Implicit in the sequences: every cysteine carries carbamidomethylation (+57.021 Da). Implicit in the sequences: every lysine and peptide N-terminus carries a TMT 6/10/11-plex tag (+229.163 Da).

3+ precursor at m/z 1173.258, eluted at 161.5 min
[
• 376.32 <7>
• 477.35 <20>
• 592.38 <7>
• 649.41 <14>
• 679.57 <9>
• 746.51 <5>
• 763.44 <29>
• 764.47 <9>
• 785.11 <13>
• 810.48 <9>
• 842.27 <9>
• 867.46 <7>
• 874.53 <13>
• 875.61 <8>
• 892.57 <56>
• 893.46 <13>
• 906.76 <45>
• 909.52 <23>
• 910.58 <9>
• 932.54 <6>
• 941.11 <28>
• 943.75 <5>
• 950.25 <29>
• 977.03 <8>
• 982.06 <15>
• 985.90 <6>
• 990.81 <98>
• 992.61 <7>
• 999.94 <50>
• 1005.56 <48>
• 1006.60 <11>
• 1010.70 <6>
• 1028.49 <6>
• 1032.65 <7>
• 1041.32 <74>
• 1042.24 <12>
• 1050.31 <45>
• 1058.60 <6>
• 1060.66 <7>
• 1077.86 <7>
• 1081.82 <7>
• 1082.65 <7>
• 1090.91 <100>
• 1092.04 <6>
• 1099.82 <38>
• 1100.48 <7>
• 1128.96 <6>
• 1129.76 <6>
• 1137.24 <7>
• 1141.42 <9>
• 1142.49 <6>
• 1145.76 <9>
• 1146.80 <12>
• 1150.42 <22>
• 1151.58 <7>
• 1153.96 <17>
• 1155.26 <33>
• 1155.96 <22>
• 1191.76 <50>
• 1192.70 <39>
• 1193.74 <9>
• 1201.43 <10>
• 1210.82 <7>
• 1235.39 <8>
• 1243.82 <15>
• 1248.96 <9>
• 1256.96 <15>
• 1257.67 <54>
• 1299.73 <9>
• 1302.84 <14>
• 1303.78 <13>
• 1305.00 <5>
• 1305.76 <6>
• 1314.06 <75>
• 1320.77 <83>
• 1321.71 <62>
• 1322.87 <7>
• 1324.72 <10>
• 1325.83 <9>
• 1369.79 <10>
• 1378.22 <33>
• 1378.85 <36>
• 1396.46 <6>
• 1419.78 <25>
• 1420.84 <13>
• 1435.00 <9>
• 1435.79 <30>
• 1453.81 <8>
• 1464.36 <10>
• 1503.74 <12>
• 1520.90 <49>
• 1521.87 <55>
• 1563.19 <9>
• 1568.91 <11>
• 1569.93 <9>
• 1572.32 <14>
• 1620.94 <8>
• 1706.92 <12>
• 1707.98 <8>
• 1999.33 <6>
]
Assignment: IHQAMVTSLNEDNESVTVEWIENGDTK (99%)
Elemental formula: C145[13C]8H243N37[15N]2O53S | Theoretical neutral mass: 3516.7448 Da | Matched intensity: 63% | Protein's organism: Homo sapiens | Neutral mass: 3516.752 Da | Order not shown by the fragments: I1-A4, M5-T7, S8-L9
Peak annotations:
y1 376.32
y2 477.35
y3 592.38
y4 649.41
b4 679.57
y5-NH3 746.51
y5 763.44
y5 isotope 764.47
b12++ 785.11
b5 or y12++ 810.48
b13++ 842.27
y6-H2O 874.53
y6-H2O isotope 875.61
y6 892.57
y6 isotope 893.46
b14++ 906.76
b6 or y14-H2O++ 909.52
b15-H2O++ 941.11
b15++ 950.25
b16-H2O++ 990.81
b7-H2O 992.61
b16++ 999.94
y7 1005.56
y7 isotope 1006.60
b7 1010.70
b17-H2O++ 1041.32
b17++ 1050.31
b18++ 1099.82
y18-H2O++ 1145.76
y8 1191.76
y8 isotope 1192.70
b9 1210.82
y9-H2O 1302.84
b21++ 1314.06
y9 1320.77
y9 isotope 1321.71
b10 1324.72
b10 isotope 1325.83
b22++ 1378.22
y10 1419.78
y10 isotope 1420.84
b11 1453.81
y11 1520.90
b12 1568.91
b12 isotope 1569.93
y13 1706.92
y13 isotope 1707.98

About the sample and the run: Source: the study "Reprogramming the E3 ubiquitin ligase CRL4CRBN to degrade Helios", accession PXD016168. The origin of the sample is Homo sapiens. The sample: run type: fraction series; strain: Jurkat; material: cells; health: T-cell acute lymphoblastic leukemia cell line; time: 4 hours; tmt channels: vehicle (DMSO) x3, ALV1 1 µM, ALV2 1 µM; fraction: 11. Protein digestion was performed with trypsin. Fragmentation by CID; spectra measured on Orbitrap Fusion Lumos. The fragment scans are low resolution (about ±0.5 m/z).